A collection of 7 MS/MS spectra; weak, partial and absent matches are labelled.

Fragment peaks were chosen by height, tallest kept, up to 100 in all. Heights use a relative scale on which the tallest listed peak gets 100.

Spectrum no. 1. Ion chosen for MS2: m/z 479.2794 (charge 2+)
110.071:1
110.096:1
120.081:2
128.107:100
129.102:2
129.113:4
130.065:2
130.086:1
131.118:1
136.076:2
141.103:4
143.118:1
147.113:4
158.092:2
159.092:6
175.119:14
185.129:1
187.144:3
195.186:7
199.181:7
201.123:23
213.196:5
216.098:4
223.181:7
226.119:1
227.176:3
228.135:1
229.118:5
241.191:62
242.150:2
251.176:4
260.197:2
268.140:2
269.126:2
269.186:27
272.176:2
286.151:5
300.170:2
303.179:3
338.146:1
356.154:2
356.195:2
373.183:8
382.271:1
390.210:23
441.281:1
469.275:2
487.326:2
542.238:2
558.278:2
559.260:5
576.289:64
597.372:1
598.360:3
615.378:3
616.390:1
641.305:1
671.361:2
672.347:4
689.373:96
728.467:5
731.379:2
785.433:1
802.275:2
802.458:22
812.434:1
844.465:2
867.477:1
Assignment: (ac)-LLLWSQR
Match confidence: good
Alternatives: -
Bond coverage: 6 of 6 | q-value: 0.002
Peaks accounted for: 175.119 -> y1 | 303.179 -> y2 | 390.210 -> y3 | 576.289 -> y4 | 689.373 -> y5 | 802.458 -> y6 | 269.186 -> b2 | 382.271 -> b3 | 158.092 -> y1-NH3 | 286.151 -> y2-NH3 | 373.183 -> y3-NH3 | 558.278 -> y4-H2O | 559.260 -> y4-NH3 | 671.361 -> y5-H2O | 672.347 -> y5-NH3 | 785.433 -> y6-NH3 | 251.176 -> b2-H2O | 128.107 -> a1 | 241.191 -> a2 | 199.181 -> int LL-CO | 216.098 -> int SQ | 227.176 -> int LL | 272.176 -> int LW-CO | 300.170 -> int LW | 129.113 -> imm(R) | 159.092 -> imm(W)

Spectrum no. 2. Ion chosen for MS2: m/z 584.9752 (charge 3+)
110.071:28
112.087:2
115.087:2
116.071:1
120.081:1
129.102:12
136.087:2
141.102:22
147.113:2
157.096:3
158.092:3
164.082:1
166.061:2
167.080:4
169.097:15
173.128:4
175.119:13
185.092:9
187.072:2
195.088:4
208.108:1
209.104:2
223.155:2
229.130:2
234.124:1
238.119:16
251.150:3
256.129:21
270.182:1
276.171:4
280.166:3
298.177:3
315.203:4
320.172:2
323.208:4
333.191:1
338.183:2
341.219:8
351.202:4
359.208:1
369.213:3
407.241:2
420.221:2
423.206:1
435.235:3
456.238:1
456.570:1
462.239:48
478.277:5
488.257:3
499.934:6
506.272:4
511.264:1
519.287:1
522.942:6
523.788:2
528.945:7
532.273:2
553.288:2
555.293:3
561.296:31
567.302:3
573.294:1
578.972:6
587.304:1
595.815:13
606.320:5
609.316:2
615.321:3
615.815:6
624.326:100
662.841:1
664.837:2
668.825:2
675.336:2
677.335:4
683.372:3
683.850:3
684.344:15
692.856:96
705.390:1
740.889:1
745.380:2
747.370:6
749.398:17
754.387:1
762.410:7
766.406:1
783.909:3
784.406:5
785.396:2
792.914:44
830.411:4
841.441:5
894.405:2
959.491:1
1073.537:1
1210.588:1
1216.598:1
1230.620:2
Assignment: APSIHGGSGGR(me)GVSVSSAR
Match confidence: good
Alternatives: -
Bond coverage: 16 of 18
Peaks accounted for: 175.119 -> y1 | 333.191 -> y3 | 420.221 -> y4 | 519.287 -> y5 | 606.320 -> y6 | 705.390 -> y7 | 762.410 -> y8 | 523.788 -> y11++ | 567.302 -> y12++ | 595.815 -> y13++ | 624.326 -> y14++ | 692.856 -> y15++ | 749.398 -> y16++ | 499.934 -> y16+++ | 792.914 -> y17++ | 528.945 -> y17+++ | 841.441 -> y18++ | 561.296 -> y18+++ | 169.097 -> b2 | 256.129 -> b3 | 369.213 -> b4 | 506.272 -> b5 | 754.387 -> b17++ | 158.092 -> y1-NH3 | 229.130 -> y2-NH3 | 745.380 -> y8-NH3 | 587.304 -> y13-NH3++ | 1230.620 -> y14-NH3 | 615.321 -> y14-H2O++ | 615.815 -> y14-NH3++ | 683.850 -> y15-H2O++ | 684.344 -> y15-NH3++ | 740.889 -> y16-NH3++ | 783.909 -> y17-H2O++ | 784.406 -> y17-NH3++ | 238.119 -> b3-H2O | 351.202 -> b4-H2O | 488.257 -> b5-H2O | 141.102 -> a2 | 341.219 -> a4 | 478.277 -> a5 | 578.972 -> parent-H2O+++ | 129.102 -> int GV-CO | 157.096 -> int GV | 167.080 -> int PS-H2O | 185.092 -> int PS | 195.088 -> int HG | 223.155 -> int IH-CO | 251.150 -> int IH | 280.166 -> int PSI-H2O | 298.177 -> int PSI | 320.172 -> int SIH-H2O | 338.183 -> int SIH | 435.235 -> int PSIH | 110.071 -> imm(H) | 112.087 -> imm(R-NH3)

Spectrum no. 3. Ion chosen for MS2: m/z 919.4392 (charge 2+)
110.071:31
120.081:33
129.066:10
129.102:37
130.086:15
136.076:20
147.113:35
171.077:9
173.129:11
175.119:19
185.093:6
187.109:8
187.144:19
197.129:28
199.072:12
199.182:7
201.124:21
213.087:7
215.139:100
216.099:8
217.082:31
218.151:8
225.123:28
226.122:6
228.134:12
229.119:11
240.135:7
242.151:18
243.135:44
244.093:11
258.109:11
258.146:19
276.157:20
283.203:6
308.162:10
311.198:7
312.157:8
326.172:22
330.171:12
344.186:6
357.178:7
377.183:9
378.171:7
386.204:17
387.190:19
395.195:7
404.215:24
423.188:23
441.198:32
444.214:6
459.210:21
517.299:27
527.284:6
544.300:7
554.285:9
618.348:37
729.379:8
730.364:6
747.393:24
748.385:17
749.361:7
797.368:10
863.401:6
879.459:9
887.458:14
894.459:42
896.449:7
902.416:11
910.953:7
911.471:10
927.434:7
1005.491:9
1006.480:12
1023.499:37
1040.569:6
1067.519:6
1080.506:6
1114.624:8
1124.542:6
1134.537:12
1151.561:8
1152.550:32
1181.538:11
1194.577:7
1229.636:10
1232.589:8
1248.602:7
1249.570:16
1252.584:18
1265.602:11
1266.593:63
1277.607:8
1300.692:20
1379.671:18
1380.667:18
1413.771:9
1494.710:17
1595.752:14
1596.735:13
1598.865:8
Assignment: ELTDLN(deam)QEFETLQEK
Match confidence: fair
Alternatives: ELTDLNQ(deam)EFETLQEK, speculative
Peaks accounted for, assuming the first: 147.113 -> y1 | 276.157 -> y2 | 404.215 -> y3 | 517.299 -> y4 | 618.348 -> y5 | 747.393 -> y6 | 894.459 -> y7 | 1023.499 -> y8 | 1151.561 -> y9 | 1266.593 -> y10 | 1379.671 -> y11 | 1494.710 -> y12 | 1595.752 -> y13 | 243.135 -> b2 | 344.186 -> b3 | 459.210 -> b4 | 129.102 -> y1-H2O | 130.086 -> y1-NH3 | 258.146 -> y2-H2O | 386.204 -> y3-H2O | 387.190 -> y3-NH3 | 729.379 -> y6-H2O | 730.364 -> y6-NH3 | 1005.491 -> y8-H2O | 1006.480 -> y8-NH3 | 1134.537 -> y9-NH3 | 1249.570 -> y10-NH3 | 225.123 -> b2-H2O | 326.172 -> b3-H2O | 441.198 -> b4-H2O | 554.285 -> b5-H2O | 797.368 -> b7-H2O | 215.139 -> a2 | 199.072 -> int TD-H2O | 201.124 -> int DL-CO | 216.099 -> int N(deam)Q-CO | 217.082 -> int TD | 229.119 -> int DL | 242.151 -> int LQ | 244.093 -> int N(deam)Q | 258.109 -> int QE | 357.178 -> int LN(deam)Q | 120.081 -> imm(F) | 1380.667 -> y11 M+1

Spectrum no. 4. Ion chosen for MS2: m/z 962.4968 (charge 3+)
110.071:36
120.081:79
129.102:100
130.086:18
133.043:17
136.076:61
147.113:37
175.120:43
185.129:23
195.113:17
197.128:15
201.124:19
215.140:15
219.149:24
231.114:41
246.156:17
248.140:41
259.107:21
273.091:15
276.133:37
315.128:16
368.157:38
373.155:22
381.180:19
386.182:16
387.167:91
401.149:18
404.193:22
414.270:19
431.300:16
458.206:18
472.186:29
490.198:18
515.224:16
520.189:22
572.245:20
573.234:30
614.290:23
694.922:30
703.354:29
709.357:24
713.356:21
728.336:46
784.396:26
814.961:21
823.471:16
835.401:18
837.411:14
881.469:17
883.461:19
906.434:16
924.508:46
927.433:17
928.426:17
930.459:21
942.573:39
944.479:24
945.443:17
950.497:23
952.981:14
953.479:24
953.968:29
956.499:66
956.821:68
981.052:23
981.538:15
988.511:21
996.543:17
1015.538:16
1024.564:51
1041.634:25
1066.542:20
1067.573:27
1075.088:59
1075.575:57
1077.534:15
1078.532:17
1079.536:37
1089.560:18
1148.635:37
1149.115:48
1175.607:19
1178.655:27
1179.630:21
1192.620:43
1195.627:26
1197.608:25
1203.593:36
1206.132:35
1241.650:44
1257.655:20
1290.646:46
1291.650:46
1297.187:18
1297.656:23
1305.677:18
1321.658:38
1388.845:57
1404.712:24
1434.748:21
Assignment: QFQADFTSLSDQEPLHVAQALQK(cam)VK
Match confidence: fair
Alternatives: -
Peaks accounted for: 147.113 -> y1 | 431.300 -> y3 | 942.573 -> y8 | 1041.634 -> y9 | 1388.845 -> y12 | 694.922 -> y12++ | 823.471 -> y14++ | 924.508 -> y16++ | 981.052 -> y17++ | 1024.564 -> y18++ | 1075.088 -> y19++ | 1148.635 -> y20++ | 1206.132 -> y21++ | 1241.650 -> y22++ | 1305.677 -> y23++ | 276.133 -> b2 | 404.193 -> b3 | 129.102 -> y1-H2O | 130.086 -> y1-NH3 | 414.270 -> y3-NH3 | 814.961 -> y14-NH3++ | 1015.538 -> y18-H2O++ | 1197.608 -> y21-NH3++ | 1297.187 -> y23-NH3++ | 259.107 -> b2-NH3 | 386.182 -> b3-H2O | 387.167 -> b3-NH3 | 458.206 -> b4-NH3 | 572.245 -> b5-H2O | 573.234 -> b5-NH3 | 248.140 -> a2 | 956.499 -> parent-H2O+++ | 956.821 -> parent-NH3+++ | 185.129 -> int AL | 201.124 -> int SL | 315.128 -> int QAD | 110.071 -> imm(H) | 120.081 -> imm(F)

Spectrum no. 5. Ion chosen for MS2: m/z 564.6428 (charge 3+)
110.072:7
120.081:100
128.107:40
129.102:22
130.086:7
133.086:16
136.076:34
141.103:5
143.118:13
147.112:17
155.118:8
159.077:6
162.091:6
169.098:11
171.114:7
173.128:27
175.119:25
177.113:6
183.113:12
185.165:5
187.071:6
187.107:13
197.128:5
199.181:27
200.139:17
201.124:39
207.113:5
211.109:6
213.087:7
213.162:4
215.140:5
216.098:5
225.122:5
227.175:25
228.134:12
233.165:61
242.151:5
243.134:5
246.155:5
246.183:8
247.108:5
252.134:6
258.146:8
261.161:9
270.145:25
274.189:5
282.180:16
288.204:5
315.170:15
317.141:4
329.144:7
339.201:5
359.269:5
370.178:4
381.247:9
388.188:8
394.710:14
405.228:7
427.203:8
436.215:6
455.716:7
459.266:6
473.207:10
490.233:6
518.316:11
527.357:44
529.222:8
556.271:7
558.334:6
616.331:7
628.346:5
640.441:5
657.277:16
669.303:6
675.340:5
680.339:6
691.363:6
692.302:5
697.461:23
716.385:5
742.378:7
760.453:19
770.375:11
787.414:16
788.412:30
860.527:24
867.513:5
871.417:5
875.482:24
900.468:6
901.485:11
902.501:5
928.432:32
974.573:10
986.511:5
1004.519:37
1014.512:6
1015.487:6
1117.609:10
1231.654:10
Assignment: FISLNIEDGK(cam)LMVR
Match confidence: fair
Alternatives: -
Peaks accounted for: 175.119 -> y1 | 274.189 -> y2 | 405.228 -> y3 | 518.316 -> y4 | 760.453 -> y6 | 875.482 -> y7 | 1004.519 -> y8 | 1117.609 -> y9 | 1231.654 -> y10 | 616.331 -> y10++ | 716.385 -> y12++ | 261.161 -> b2 | 986.511 -> y8-H2O | 233.165 -> a2 | 315.170 -> int SLN | 120.081 -> imm(F)

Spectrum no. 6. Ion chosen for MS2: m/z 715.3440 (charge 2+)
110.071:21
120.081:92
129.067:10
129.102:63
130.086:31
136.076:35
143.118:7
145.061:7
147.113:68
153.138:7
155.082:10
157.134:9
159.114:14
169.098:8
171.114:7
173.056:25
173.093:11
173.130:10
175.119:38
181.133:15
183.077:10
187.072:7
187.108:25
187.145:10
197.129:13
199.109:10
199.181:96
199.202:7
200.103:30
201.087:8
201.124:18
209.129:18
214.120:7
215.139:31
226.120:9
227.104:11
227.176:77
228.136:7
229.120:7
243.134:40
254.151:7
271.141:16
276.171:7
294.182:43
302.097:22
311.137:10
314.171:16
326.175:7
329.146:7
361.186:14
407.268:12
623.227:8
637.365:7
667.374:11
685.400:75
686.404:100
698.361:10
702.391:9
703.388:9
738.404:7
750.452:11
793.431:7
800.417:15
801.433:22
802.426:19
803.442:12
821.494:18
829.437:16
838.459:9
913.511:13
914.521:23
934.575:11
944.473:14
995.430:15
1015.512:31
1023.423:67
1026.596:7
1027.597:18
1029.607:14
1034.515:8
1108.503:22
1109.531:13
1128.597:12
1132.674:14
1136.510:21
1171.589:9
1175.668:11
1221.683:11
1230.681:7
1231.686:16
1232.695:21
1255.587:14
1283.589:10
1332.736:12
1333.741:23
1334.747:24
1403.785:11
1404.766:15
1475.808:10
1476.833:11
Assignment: GDELADSALEIFK and a sodium ion in place of a proton (+21.982 Da), position not fixed by the fragments
Match confidence: good
Alternatives: -
Peaks accounted for: 147.113 -> y1 | 294.182 -> y2 | 407.268 -> y3 | 944.473 -> y8 | 1015.512 -> y9 | 1128.597 -> y10 | 173.056 -> b2 | 302.097 -> b3 | 623.227 -> b6 | 1023.423 -> b10 | 1136.510 -> b11 | 1283.589 -> b12 | 129.102 -> y1-H2O | 130.086 -> y1-NH3 | 276.171 -> y2-H2O | 145.061 -> a2 | 995.430 -> a10 | 1255.587 -> a12 | 314.171 -> int ELA | 120.081 -> imm(F)

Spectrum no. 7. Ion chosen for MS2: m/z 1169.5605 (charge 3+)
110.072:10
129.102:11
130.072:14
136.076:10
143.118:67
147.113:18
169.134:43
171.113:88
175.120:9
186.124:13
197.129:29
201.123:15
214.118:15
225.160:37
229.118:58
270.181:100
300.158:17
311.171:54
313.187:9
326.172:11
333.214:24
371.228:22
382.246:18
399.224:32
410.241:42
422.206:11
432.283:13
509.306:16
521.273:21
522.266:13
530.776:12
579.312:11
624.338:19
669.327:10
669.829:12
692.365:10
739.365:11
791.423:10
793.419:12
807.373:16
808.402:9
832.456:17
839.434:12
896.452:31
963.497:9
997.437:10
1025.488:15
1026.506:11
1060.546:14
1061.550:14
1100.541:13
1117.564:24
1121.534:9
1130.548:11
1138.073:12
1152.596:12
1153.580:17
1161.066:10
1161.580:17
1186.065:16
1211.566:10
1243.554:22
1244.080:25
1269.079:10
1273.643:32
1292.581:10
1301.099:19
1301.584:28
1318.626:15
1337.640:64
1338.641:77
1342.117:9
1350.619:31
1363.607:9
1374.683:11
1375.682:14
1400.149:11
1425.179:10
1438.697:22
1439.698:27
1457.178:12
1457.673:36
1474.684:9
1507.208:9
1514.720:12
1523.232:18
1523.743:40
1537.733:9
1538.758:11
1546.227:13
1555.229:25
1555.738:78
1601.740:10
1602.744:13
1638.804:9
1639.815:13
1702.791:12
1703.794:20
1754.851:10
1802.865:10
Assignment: GLVEPVNVVDN(deam)GDGTHTVTYTPSQEGPYM(ox)VSVK
Match confidence: tentative
Alternatives: GLVEPVN(deam)VVDNGDGTHTVTYTPSQEGPYM(ox)VSVK, speculative; GLVEPVNVVDNGDGTHTVTYTPSQ(deam)EGPYM(ox)VSVK, speculative
Peaks accounted for, assuming the first: 147.113 -> y1 | 333.214 -> y3 | 432.283 -> y4 | 579.312 -> y5 | 839.434 -> y7 | 896.452 -> y8 | 1025.488 -> y9 | 1337.640 -> y12 | 669.327 -> y12++ | 1438.697 -> y13 | 1601.740 -> y14 | 1702.791 -> y15 | 171.113 -> b2 | 270.181 -> b3 | 399.224 -> b4 | 129.102 -> y1-H2O | 832.456 -> y8-CH4SO | 1273.643 -> y12-CH4SO | 1374.683 -> y13-CH4SO | 1638.804 -> y15-CH4SO | 1546.227 -> y29-NH3++ | 692.365 -> b7-NH3 | 791.423 -> b8-NH3 | 1292.581 -> b13-NH3 | 143.118 -> a2 | 371.228 -> a4 | 311.171 -> int PVN | 313.187 -> int VNV | 326.172 -> int VEP | 410.241 -> int PVNV | 509.306 -> int PVNVV | 624.338 -> int PVNVVD | 110.072 -> imm(H) | 136.076 -> imm(Y) | 669.829 -> y12++ M+1 | 1338.641 -> y12 M+1 | 1375.682 -> y13-CH4SO M+1 | 1439.698 -> y13 M+1 | 1602.744 -> y14 M+1 | 1639.815 -> y15-CH4SO M+1 | 1703.794 -> y15 M+1

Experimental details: Origin (species): Homo sapiens. The study asks how the expression level of the dominant keratin 14 R125P mutation, which causes epidermolysis bullosa simplex, reshapes the adhesome and matrisome. Integrin adhesion complexes were isolated from isogenic human keratinocyte lines expressing defined ratios of wild-type and mutant K14 and quantified by label-free spectral-count proteomics. Sample details: material: integrin adhesion complexes from keratinocytes; time: 72 h culture; extract: DTBP-crosslinked integrin adhesion complex isolation, in-gel trypsin digestion. Protein cleavage by trypsin. The mass spectrometer used for acquisition was Q Exactive HF.